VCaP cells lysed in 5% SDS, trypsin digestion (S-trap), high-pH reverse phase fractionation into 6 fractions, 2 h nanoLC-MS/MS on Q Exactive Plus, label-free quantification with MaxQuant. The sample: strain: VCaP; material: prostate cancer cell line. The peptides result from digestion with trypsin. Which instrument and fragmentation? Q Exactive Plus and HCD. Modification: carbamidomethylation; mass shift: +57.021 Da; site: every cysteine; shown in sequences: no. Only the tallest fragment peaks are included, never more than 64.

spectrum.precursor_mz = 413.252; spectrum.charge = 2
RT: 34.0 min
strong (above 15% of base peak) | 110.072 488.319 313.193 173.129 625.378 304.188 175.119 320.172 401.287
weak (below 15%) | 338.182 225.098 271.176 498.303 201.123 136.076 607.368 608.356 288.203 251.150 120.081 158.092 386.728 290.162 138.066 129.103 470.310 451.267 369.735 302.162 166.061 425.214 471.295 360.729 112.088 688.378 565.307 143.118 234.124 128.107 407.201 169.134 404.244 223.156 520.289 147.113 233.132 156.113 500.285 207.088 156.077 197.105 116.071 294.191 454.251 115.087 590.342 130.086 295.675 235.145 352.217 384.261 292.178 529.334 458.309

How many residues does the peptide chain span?
A total of 7 residues.

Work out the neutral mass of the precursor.
824.489 Da, obtained as 2 × (m/z − 1.00728).

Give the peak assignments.
175.119 y1 +R; 288.203 y2 +I; 401.287 y3 +I; 488.319 y4 +S; 625.378 y5 +H; 313.193 y5++; 369.735 y6++ +L; 201.123 b2 +SL; 338.182 b3 +H; 425.214 b4 +S; 158.092 y1-NH3; 271.176 y2-NH3; 384.261 y3-NH3; 470.310 y4-H2O; 471.295 y4-NH3; 607.368 y5-H2O; 608.356 y5-NH3; 304.188 y5-H2O++; 360.729 y6-H2O++; 320.172 b3-H2O; 407.201 b4-H2O; 520.289 b5-H2O; 173.129 a2; 404.244 p-H2O++; 197.105 int HS-CO; 207.088 int HS-H2O; 223.156 int LH-CO; 225.098 int HS; 251.150 int LH; 451.267 int LHSI; 110.072 imm H; 112.088 imm R-NH3

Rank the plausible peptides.
SLHSIIR - secure, 99%

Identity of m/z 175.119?
The signal at m/z 175.119 is annotated y1: the last residue (R), charge 1+.